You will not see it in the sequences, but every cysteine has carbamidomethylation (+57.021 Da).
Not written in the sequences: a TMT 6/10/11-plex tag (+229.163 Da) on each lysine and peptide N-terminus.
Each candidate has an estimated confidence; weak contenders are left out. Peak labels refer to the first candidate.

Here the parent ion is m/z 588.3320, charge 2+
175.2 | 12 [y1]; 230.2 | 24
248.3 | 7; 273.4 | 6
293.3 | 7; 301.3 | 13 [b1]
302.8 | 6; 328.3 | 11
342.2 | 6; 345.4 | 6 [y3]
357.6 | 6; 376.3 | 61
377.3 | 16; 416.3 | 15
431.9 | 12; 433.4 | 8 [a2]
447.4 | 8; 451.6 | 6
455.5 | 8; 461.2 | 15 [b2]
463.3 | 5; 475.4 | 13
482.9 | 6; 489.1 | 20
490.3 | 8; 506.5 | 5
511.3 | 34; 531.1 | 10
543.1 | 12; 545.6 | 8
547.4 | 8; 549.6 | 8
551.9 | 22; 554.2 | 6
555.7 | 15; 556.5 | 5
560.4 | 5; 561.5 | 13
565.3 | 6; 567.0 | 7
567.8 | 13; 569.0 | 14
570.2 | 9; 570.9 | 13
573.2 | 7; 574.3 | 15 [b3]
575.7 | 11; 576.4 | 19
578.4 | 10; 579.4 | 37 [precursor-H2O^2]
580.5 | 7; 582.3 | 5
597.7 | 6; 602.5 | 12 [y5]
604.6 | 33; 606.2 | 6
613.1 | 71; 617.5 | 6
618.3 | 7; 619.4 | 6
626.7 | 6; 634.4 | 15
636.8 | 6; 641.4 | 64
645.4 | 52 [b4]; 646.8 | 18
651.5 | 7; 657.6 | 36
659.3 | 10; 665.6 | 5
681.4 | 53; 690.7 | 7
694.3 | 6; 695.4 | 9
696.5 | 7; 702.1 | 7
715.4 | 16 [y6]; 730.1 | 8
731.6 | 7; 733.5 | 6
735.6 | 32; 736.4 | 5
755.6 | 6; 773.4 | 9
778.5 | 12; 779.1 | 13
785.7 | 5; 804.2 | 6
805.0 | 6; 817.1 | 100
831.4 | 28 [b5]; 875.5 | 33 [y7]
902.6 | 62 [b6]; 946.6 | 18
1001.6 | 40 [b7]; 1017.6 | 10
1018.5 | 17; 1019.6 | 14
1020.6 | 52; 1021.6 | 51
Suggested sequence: ACLAWAVR
Posterior probability: 0.99
Mods: only the fixed ones; Chemical formula: C50[13C]4H87N14[15N]O12S; Error: +0.9 ppm; Bonds covered: 7 of 7; From protein: Myotubularin-related protein 2 (PAPYR_3456, A0ABQ8UMM0); Location: 2212-2219; Order taken from the database: none

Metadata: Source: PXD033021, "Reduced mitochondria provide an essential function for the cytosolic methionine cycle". The biological source of the sample is Paratrimastix pyriformis. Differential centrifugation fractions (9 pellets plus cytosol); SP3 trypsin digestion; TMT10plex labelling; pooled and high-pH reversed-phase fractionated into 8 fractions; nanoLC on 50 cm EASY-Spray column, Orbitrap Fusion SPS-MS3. The sample: material: cells; tmt channels: differential centrifugation subcellular fractions (LOPIT). The protease used was trypsin. Note that the data were acquired on Orbitrap Fusion with CID fragmentation. Expect fragment mass errors of up to 0.5 m/z.